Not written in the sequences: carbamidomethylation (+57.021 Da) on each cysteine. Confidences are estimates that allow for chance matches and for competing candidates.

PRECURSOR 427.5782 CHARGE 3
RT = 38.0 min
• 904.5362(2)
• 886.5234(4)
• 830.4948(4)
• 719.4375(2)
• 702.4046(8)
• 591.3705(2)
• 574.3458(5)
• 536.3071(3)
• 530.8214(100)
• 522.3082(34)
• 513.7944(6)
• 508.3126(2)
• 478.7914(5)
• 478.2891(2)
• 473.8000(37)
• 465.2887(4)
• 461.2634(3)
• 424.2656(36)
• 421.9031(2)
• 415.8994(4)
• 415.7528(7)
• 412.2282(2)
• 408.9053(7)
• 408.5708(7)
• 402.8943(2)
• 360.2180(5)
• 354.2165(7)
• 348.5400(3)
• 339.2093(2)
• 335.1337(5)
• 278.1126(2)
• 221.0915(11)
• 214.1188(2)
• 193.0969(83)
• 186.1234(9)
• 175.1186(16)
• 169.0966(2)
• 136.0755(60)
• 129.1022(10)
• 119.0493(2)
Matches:
* GYNVKQLFRR - confident, 99%
PTMs: none
Chemical formula: C58H93N19O14
Calculated monoisotopic mass: 1279.7149 Da
Matched intensity: 90%
Bonds covered: 8 of 9
Residues the ladder does not order: F8-R9
Annotated peaks:
Y immonium 136.0755
y1+ 175.1186
int NV-CO 186.1234
a2+ 193.0969
int NV 214.1188
b2+ 221.0915
int YN 278.1126
b3+ 335.1337
y8+++ 354.2165
y5++ 360.2180
y9+++ 408.5708
y9+++ isotope 408.9053
y6-NH3++ 415.7528
p-NH3+++ 421.9031
y6++ 424.2656
y3-NH3+ 461.2634
y7-NH3++ 465.2887
y7++ 473.8000
y3+ 478.2891
y8-NH3++ 522.3082
y8++ 530.8214
y4-NH3+ 574.3458
y4+ 591.3705
y5-NH3+ 702.4046
y6-NH3+ 830.4948

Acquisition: The sample under study is from Homo sapiens. Ion dissociation was performed by HCD.